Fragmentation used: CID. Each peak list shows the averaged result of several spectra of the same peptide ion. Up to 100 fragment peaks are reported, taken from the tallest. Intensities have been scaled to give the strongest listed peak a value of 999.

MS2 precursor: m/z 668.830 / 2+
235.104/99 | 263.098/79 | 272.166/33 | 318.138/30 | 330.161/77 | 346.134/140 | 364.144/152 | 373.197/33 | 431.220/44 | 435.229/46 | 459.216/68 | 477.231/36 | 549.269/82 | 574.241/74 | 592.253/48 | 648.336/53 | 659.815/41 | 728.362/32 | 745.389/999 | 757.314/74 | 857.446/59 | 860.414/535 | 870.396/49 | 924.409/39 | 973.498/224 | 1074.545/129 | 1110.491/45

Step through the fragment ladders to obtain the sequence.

Precursor m/z 668.830 at 2+ works out to 1335.645 Da neutral mass.

The y series is read from the C-terminus and starts from water plus a proton (19.018):
y2 272.166: +253.148 = a gap consistent with P + R
y3 435.229: +163.063 = Y
y4 549.269: +114.040 = N
y5 648.336: +99.067 = V
y6 745.389: +97.053 = P
y7 860.414: +115.025 = D
y8 973.498: +113.084 = L/I
y9 1074.545: +101.047 = T
Last y -> MH+ (whole peptide): 262.11 = a gap consistent with D + F

The b series is read from the N-terminus and starts from a proton (1.007):
b2 263.098: +262.091 = a gap consistent with D + F, or M + M
b3 364.144: +101.046 = T
b4 477.231: +113.087 = L/I
b5 592.253: +115.022 = D

From these steps alone: (262.091 Da)TLDPVNY(253.148 Da). Leu and Ile weigh the same, so both are written L.

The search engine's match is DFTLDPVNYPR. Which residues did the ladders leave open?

262.091: DF, 262.095 by calculation
253.148: PR, 253.154 by calculation
The whole peptide comes to 1335.646 Da, against 1335.645 measured.

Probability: 99%
Assigned peaks: 745.389 is y6, 860.414 is y7, 973.498 is y8, 364.144 is b3, 346.134 is b3-H2O, 1074.545 is y9, 235.104 is a2, 549.269 is y4, 263.098 is b2, 330.161 is internal-TLD, 574.241 is b5-H2O, 459.216 is b4-H2O, 648.336 is y5, 592.253 is b5, 435.229 is y3, 659.815 is precursor-H2O^2, 477.231 is b4, 373.197 is y6^2, 272.166 is y2, 728.362 is y6-NH3